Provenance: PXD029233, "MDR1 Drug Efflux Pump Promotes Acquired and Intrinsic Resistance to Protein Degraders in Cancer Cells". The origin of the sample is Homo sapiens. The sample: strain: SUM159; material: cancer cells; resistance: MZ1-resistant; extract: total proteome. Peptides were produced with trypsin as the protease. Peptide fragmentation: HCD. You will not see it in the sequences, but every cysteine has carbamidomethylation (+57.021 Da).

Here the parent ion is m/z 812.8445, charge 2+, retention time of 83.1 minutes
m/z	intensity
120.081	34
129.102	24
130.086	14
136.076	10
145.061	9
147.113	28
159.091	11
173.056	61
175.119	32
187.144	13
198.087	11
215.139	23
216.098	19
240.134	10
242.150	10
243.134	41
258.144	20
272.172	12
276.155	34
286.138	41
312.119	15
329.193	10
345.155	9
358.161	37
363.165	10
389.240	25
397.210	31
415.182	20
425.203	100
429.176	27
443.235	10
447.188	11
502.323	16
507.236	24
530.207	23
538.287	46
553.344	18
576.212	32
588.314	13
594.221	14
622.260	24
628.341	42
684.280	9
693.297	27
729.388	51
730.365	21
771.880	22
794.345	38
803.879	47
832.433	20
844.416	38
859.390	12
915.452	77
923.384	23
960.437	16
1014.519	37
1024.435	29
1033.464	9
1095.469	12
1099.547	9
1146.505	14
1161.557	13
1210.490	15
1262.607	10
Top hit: [Carbamyl]-ELEDATETADAM[Oxidation]NR - very likely, 90%
Molecular formula: C62H101N19O30S
Theoretical neutral mass: 1623.6682 Da
Mass error: +3.8 ppm
Matched intensity: 32%
Bond coverage: 11 of 13
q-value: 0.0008
Protein match: Myosin-9 (MYH9, P35579)
Peaks accounted for:
145.061 → a1
173.056 → b1
175.119 → y1
258.144 → a2
286.138 → b2
358.161 → int. LED
415.182 → b3
443.235 → y4-CH4SO
507.236 → y4
530.207 → b4
622.260 → y5
684.280 → b6-H2O
693.297 → y6
794.345 → y7
859.390 → y8-CH4SO
923.384 → y8
960.437 → y9-CH4SO
1024.435 → y9
1095.469 → y10
1146.505 → y11-CH4SO
1210.490 → y11